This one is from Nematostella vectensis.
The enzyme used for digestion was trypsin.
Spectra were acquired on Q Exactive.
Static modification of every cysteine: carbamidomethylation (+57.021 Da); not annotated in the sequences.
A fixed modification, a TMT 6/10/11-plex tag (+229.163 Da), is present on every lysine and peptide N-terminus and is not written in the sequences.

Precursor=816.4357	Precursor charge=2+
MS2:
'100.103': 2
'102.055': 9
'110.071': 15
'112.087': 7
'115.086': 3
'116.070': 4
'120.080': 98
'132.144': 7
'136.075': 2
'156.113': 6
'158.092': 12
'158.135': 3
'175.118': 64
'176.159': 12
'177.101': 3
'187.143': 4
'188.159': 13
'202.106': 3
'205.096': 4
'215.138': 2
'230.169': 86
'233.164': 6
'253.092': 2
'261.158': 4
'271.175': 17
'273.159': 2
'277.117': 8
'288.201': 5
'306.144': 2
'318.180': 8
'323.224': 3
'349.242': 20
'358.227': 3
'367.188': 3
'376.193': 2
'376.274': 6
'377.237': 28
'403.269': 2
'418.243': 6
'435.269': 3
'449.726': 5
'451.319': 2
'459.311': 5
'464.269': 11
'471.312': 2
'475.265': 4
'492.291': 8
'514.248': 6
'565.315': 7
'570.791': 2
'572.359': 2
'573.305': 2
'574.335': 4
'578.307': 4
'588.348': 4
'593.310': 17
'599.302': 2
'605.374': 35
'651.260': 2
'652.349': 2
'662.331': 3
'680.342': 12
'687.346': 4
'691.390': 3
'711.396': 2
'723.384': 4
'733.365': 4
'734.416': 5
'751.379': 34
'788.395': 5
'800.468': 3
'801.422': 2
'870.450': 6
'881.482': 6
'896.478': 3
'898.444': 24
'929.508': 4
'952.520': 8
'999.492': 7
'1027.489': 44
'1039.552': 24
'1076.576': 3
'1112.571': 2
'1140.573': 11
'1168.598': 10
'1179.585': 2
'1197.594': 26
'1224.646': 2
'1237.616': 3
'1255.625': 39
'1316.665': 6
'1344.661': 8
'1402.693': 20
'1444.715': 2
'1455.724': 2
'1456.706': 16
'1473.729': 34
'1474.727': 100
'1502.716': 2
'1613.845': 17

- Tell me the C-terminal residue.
  Arginine, symbol R.

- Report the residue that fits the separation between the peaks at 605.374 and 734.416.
  That is a gap of 129.042, so it matches glutamate (E) (residue mass 129.043).

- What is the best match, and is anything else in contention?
  #1 FSESAFELGFLR (99%)

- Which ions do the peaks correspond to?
  y1 +R at 175.118 | y2 +L at 288.201 | y3 +F at 435.269 | y4 +G at 492.291 | y5 +L at 605.374 | y6 +E at 734.416 | y7 +F at 881.482 | y8 +A at 952.520 | y9 +S at 1039.552 | y10 +E at 1168.598 | y11 +S at 1255.625 | b1 +F at 377.237 | b2 +S at 464.269 | b3 +E at 593.310 | b4 +S at 680.342 | b5 +A at 751.379 | b6 +F at 898.444 | b7 +E at 1027.489 | b8 +L at 1140.573 | b9 +G at 1197.594 | b10 +F at 1344.661 | y1-17 at 158.092 | y2-17 at 271.175 | y3-17 at 418.243 | y4-17 at 475.265 | y5-17 at 588.348 | y11-18 at 1237.616 | b4-18 at 662.331 | b5-18 at 733.365 | b9-18 at 1179.585 | a1 at 349.242 | a3 at 565.315 | a4 at 652.349 | a5 at 723.384 | a6 at 870.450 | a7 at 999.492 | a8 at 1112.571 | a10 at 1316.665 | internal GF-28 at 177.101 | internal GF at 205.096 | internal FL-28 at 233.164 | internal FL at 261.158 | internal FE at 277.117 | internal SAF at 306.144 | internal LGF at 318.180 | immonium E at 102.055 | immonium R-17 at 112.087 | immonium F at 120.080 | intact tag at 230.169

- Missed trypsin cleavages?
  None.